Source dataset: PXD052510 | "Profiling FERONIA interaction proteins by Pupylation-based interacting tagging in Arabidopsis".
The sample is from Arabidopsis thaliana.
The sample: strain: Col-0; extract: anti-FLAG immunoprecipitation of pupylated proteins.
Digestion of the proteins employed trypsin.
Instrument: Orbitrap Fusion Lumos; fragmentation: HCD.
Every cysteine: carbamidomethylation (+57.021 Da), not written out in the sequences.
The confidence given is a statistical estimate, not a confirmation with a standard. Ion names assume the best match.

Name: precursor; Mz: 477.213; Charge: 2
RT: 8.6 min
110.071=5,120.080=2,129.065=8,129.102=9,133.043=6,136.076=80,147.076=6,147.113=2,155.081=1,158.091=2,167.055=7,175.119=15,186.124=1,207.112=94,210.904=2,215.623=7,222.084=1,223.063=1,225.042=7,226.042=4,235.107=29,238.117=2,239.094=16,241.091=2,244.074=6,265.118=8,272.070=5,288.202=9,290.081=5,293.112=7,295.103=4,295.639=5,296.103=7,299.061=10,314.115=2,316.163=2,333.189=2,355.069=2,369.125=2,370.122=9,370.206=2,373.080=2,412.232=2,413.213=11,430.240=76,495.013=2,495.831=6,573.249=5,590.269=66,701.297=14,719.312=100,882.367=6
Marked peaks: y1 +R = 175.119, y3 +SA = 333.189, y4 +P = 430.240, y4^2 = 215.623, y5 +C = 590.269, y5^2 = 295.639, y6 +E = 719.312, b2 +AY = 235.107, y1-NH3 = 158.091, y3-NH3 = 316.163, y4-H2O = 412.232, y4-NH3 = 413.213, y5-NH3 = 573.249, y6-H2O = 701.297, a2 = 207.112, internal-YE-CO = 265.118, internal-EC-H2O = 272.070, internal-EC = 290.081, internal-YE = 293.112, Imm-C(cam) = 133.043, Imm-Y = 136.076
Interpretation: AYECPSAR, 0.99
Molecular formula: C39H60N12O14S
Explained intensity: 79%
Bond coverage: 5 of 7